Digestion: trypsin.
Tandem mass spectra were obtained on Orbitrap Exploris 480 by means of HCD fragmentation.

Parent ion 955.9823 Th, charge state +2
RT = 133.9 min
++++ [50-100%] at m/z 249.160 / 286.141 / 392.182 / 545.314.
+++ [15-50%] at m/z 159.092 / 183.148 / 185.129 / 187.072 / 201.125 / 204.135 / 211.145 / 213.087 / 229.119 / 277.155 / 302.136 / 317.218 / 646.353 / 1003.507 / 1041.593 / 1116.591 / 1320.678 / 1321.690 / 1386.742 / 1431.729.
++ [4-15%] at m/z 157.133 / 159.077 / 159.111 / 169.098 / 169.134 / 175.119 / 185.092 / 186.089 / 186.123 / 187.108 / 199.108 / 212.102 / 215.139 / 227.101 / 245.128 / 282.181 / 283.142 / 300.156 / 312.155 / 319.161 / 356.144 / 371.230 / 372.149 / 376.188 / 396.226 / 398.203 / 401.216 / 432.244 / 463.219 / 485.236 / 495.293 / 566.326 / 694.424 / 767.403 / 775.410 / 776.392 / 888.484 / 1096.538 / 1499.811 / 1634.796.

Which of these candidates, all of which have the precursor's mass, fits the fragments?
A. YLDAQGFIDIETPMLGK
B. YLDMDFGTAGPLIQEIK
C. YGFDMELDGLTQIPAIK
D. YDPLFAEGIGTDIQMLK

Result: A, YLDAQGFIDIETPMLGK.

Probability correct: 99%
What each peak is: 545.314 -> y5 | 392.182 -> b3 | 249.160 -> a2 | 204.135 -> y2 | 317.218 -> y3 | 646.353 -> y6 | 1003.507 -> y9 | 277.155 -> b2 | 1116.591 -> y10 | 1321.690 -> y12 isotope | 1320.678 -> y12 | 1431.729 -> y13-NH3 | 775.410 -> y7 | 187.108 -> y2-NH3 | 888.484 -> y8 | 300.156 -> int. LDA | 463.219 -> b4 | 372.149 -> int. DAQG | 376.188 -> int. FID | 1634.796 -> y15 | 186.123 -> y2-H2O